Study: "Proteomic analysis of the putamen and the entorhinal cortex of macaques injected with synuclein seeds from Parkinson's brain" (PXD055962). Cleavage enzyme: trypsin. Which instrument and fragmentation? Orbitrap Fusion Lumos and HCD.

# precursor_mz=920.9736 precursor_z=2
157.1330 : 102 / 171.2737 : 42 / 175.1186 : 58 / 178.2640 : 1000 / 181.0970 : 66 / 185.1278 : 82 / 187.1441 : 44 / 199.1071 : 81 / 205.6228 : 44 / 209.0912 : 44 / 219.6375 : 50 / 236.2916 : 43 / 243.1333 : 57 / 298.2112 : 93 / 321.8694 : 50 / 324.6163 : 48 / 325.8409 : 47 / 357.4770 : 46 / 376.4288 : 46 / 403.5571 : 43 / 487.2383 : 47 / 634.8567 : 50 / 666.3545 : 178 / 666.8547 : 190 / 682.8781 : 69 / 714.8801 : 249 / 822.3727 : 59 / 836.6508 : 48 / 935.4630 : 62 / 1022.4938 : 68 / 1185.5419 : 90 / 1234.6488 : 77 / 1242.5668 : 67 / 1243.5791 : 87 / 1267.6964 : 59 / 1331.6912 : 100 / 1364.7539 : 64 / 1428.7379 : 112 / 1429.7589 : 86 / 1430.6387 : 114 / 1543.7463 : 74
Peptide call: ALLISTGYSLGEAEFNR
Reliability: 99%
Calculated mass: 1839.9367 Da | Precursor mass error: -2.2 ppm | Bonds covered: 9 of 16 | Observed mass: 1839.933 Da | Residues whose order the peaks leave open: A1-L2, S5-T6, G11-N16
Fragment assignments: {"157.1330": "a2", "175.1186": "y1", "185.1278": "b2", "298.2112": "b3", "822.3727": "y7", "935.4630": "y8", "1022.4938": "y9", "1185.5419": "y10", "1242.5668": "y11", "1243.5791": "y11 13C", "1430.6387": "y13", "1543.7463": "y14"}